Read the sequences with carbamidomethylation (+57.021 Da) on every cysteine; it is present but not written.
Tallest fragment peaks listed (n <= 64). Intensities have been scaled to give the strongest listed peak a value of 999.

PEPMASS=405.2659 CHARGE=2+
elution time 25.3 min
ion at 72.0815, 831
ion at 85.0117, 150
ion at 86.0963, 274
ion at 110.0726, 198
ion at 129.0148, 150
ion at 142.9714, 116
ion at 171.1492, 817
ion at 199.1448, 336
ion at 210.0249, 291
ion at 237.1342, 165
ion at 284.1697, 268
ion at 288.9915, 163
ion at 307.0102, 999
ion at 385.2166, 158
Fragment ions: 284.1697 is y2 +HK, 385.2166 is y3 +T, 199.1448 is b2 +VV, 171.1492 is a2, 72.0815 is imm V, 86.0963 is imm L/I, 110.0726 is imm H
Shortlist:
#1 VVIITHK [0.95]
PTMs: none
Formula: C38H68N10O9
Share of listed intensity explained: 59%
Observed mass: 808.517 Da

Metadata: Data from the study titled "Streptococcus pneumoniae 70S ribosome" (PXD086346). Taxonomy: Streptococcus pneumoniae TIGR4. Conditions of this sample: strain: TIGR4; material: purified 70S ribosome; extract: in-gel trypsin digest, three gel slices. Enzyme: trypsin. Tandem mass spectra were obtained on Q Exactive HF.